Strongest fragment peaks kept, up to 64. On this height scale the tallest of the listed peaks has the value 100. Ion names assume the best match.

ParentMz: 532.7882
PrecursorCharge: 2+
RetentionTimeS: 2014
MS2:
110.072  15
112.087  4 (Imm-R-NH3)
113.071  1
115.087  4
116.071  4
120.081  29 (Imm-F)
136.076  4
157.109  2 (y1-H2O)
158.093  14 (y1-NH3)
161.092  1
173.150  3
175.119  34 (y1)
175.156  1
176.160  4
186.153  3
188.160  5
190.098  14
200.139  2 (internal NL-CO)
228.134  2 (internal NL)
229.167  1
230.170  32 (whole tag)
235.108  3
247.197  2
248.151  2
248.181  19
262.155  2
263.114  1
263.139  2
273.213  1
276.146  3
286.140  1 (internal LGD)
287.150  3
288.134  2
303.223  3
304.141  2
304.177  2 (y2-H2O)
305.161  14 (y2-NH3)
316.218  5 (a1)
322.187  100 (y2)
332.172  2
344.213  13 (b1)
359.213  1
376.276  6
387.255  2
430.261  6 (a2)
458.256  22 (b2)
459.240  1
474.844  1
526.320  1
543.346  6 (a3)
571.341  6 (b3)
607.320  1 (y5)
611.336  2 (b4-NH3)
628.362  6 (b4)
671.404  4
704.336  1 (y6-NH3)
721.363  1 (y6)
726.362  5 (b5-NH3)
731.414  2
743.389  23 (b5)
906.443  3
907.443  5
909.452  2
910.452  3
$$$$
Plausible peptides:
1. [TMT6plex]-NNLGDFR [99%]
Modified residues: a TMT 6/10/11-plex tag on the N-terminus | Theoretical neutral mass: 1063.5613 Da | Matched intensity: 70% | Backbone bonds with an ion: 6 of 6 | Protein: Uncharacterized protein pkci1 (pkci1, Q8WSM9) | Protein's organism: Plasmodium falciparum | Order not fixed by the main ion series: none

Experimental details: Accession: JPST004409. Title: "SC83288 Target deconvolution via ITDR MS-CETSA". Species: Plasmodium falciparum. Target deconvolution of the antimalarial compound SC83288 in live Plasmodium falciparum using isothermal dose-response mass spectrometry cellular thermal shift assay (ITDR-MS-CETSA). Cells were treated with a 10-point drug concentration range plus DMSO, heated at one of four temperatures (37, 50, 55, 60 °C), and the dose series was multiplexed by TMT labelling and split into 20 high-pH fractions per temperature. Conditions of this sample: run type: fraction series; material: live cells; treatment: SC83288 dose series and vehicle (DMSO); thermal challenge temperature: 37 °C; TMT channels: 10-point SC83288 concentration range and DMSO; fraction: 8. Protein cleavage by trypsin. Acquisition: HCD on Q Exactive.